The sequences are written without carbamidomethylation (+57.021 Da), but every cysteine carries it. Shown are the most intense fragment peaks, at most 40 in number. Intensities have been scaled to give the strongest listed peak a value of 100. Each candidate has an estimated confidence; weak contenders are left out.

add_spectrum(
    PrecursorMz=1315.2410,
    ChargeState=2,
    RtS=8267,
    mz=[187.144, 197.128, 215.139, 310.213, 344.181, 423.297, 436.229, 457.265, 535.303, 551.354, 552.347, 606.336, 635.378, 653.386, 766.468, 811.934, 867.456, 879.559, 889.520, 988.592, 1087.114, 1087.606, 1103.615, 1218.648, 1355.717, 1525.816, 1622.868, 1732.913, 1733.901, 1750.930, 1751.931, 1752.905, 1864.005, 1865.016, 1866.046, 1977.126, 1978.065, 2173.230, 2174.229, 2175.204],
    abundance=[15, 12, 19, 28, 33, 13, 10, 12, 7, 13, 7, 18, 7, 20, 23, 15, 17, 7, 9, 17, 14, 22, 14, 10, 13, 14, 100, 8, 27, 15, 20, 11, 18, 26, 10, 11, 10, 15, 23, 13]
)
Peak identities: {"187.144": "a2", "197.128": "b2-H2O", "215.139": "b2", "310.213": "internal-LPV", "344.181": "b3", "423.297": "internal-LPVL", "436.229": "y4", "457.265": "b4", "535.303": "y5", "551.354": "internal-PVLIQ", "606.336": "y6", "635.378": "b6-H2O", "653.386": "b6", "766.468": "b7", "811.934": "y16(2+)", "867.456": "y17-NH3(2+)", "879.559": "b8", "889.520": "y9", "988.592": "y10", "1087.114": "y21(2+)", "1087.606": "y21(2+) M+1", "1103.615": "y11", "1218.648": "y12", "1355.717": "y13", "1525.816": "y15", "1622.868": "y16", "1732.913": "y17-H2O", "1733.901": "y17-NH3", "1750.930": "y17", "1751.931": "y17 M+1", "1864.005": "y18", "1865.016": "y18 M+1", "1977.126": "y19", "2173.230": "y21", "2174.229": "y21 M+1"}
Rank 1: TLELPVLIQPGLHDDVLAVAVGFGR 0.99
Chemical formula: C121H197N31O34 | Mass error: +1.3 ppm | Share of listed intensity explained: 93% | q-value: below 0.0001 | Organism: Bdellovibrio bacteriovorus | Measured neutral mass: 2628.467 Da

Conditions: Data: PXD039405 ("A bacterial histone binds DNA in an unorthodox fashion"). Experimental condition: organism: Bdellovibrio bacteriovorus; material: cells; extract: whole cell extract; method: Q Exactive, HCD, 120 min gradient. Proteins were subjected to digestion with trypsin. Frag. method: HCD.